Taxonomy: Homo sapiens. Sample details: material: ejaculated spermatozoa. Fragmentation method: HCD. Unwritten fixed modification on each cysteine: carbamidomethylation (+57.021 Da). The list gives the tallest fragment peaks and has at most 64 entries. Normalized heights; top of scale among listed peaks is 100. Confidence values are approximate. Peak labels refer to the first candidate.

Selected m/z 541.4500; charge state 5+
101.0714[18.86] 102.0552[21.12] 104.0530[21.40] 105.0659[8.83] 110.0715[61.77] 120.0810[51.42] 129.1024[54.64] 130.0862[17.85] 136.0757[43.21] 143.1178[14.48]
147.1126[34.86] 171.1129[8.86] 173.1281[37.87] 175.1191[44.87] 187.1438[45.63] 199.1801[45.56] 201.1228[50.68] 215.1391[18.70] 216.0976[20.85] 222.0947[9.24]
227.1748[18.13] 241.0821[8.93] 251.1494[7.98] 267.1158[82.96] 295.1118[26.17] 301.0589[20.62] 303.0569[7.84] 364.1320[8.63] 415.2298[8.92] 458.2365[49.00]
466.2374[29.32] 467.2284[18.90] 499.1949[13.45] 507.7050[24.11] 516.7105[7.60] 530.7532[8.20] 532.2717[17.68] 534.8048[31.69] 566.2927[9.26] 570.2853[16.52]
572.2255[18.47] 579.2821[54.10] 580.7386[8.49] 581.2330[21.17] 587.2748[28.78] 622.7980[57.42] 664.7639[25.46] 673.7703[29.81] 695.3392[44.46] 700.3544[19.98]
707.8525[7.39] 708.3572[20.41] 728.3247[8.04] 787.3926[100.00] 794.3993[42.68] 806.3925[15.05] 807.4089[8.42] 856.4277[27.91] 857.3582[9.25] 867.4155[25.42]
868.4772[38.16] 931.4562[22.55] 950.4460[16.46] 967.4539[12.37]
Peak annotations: 101.07 [a_1], 102.06 [imm(E)], 110.07 [imm(H)], 136.08 [imm(Y)], 175.12 [y_1], 241.08 [b_2-NH3], 466.24 [y_7²⁺], 467.23 [y_3], 507.71 [b_9-NH3²⁺], 530.75 [y_8²⁺], 566.29 [y_4], 570.29 [y_9-H2O²⁺], 572.23 [b_10-NH3²⁺], 579.28 [y_9²⁺], 580.74 [b_10²⁺], 622.80 [y_10²⁺], 664.76 [b_12-NH3²⁺], 695.34 [y_5], 707.85 [y_12²⁺], 708.36 [y_12²⁺+i], 794.40 [y_6], 931.46 [y_7]
Possible sequences:
- QEQGHHGQEEQGLSPEHVEVYER at M+1 | moderate